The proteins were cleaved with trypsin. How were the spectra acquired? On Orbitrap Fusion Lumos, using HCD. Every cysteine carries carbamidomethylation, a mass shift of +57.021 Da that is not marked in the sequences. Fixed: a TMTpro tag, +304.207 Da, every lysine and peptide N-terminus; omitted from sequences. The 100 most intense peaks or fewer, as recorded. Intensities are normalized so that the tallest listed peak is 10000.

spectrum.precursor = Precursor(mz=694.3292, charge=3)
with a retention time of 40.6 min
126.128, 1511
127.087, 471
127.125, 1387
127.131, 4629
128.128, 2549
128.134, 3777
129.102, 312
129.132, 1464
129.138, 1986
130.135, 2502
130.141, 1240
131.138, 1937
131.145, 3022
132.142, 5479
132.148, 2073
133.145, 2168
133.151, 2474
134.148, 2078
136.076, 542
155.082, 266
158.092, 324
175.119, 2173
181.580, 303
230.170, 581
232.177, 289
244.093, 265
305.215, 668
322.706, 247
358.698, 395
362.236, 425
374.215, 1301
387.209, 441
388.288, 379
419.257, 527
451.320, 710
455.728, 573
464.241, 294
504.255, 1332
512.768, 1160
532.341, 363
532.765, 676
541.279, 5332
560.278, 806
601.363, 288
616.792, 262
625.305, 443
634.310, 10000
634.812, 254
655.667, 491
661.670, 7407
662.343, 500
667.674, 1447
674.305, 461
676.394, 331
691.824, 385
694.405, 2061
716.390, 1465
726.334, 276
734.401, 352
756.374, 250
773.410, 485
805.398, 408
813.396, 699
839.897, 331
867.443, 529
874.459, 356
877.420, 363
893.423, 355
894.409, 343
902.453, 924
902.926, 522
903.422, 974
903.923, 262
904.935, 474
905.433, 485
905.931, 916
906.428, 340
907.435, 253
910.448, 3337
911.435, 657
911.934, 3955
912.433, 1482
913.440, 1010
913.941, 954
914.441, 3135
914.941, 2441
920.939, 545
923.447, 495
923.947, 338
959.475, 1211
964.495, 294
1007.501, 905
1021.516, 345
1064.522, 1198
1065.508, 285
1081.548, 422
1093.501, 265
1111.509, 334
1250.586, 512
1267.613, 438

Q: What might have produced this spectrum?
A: GGLS[+79.9663]DGEGPPGGRGEAQR
ID confidence: firm, 99%
Next best: none

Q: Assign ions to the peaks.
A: reporter ion at 126.13, int GP-CO at 127.09, reporter ion at 127.13, reporter ion at 127.13, reporter ion at 128.13, reporter ion at 128.13, reporter ion at 129.13, reporter ion at 129.14, reporter ion at 130.14, reporter ion at 130.14, reporter ion at 131.14, reporter ion at 131.15, reporter ion at 132.14, reporter ion at 132.15, reporter ion at 133.15, reporter ion at 133.15, reporter ion at 134.15, int GP at 155.08, y1-NH3 at 158.09, y1 at 175.12, int GEG at 244.09, intact tag at 305.22, b1 at 362.24, y3 at 374.22, y7^2 at 387.21, b2 at 419.26, y9-NH3^2 at 455.73, y9^2 at 464.24, y10-NH3^2 at 504.26, y10^2 at 512.77, b3 at 532.34, y11-NH3^2 at 532.77, y11^2 at 541.28, y5 at 560.28, b4-H3PO4 at 601.36, y13-H2O^2 at 625.31, y13^2 at 634.31, y13^2 13C at 634.81, parent-H3PO4^3 at 661.67, y14^2 at 691.82, y15-H3PO4^2 at 726.33, y7-NH3 at 756.37, b15-H3PO4^2 at 805.40, y8-NH3 at 813.40, b7-H3PO4 at 902.45, y9-NH3 at 910.45, b8-H3PO4 at 959.48, y10-NH3 at 1007.50, y11-NH3 at 1064.52, y11 at 1081.55, y13-NH3 at 1250.59, y13 at 1267.61

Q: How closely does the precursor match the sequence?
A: Using the theoretical m/z of 694.3293, one obtains an error of -0.1 ppm.

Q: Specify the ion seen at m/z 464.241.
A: m/z 464.241 represents y9^2, namely the last 9 residues (PGGRGEAQR), charge 2+.